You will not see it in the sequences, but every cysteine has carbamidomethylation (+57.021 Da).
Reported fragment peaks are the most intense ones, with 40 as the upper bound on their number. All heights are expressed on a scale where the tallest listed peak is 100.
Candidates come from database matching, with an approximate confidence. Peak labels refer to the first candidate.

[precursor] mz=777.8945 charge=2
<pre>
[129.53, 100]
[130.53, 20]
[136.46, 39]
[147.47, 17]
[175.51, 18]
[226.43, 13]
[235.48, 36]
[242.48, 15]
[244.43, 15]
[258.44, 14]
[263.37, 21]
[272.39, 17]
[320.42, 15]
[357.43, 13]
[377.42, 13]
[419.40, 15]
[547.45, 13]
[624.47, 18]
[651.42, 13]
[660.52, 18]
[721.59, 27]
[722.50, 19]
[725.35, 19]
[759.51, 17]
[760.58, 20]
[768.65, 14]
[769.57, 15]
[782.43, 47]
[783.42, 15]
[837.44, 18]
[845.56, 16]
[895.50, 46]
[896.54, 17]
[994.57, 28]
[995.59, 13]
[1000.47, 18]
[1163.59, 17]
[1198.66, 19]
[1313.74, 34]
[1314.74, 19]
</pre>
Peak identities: y3 at 377.42, y5 at 624.47, y6 at 725.35, y7 at 782.43, y8 at 895.50, y9 at 994.57, y11 at 1198.66, y12 at 1313.74, y13++ at 721.59, b3 at 357.43, b6 at 660.52, y7 13C at 783.42, y8 13C at 896.54, y9 13C at 995.59, y12 13C at 1314.74
Candidate peptides:
#1 IKDGFVIGTCSTEK - 99%
PTMs: only the fixed ones
Matched intensity: 39%
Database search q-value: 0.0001
From protein: Enoyl reductase (ER) domain-containing protein (A0A913XCW5)
Species: Exaiptasia diaphana

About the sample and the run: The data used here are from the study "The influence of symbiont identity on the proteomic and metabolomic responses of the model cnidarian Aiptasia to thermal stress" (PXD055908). Biological source: Exaiptasia diaphana. Experimental condition: material: host tissue fraction (symbionts removed). Cleaved with trypsin. Recorded with HCD fragmentation (instrument: Orbitrap Fusion Lumos). Expect fragment mass errors of up to 0.5 m/z.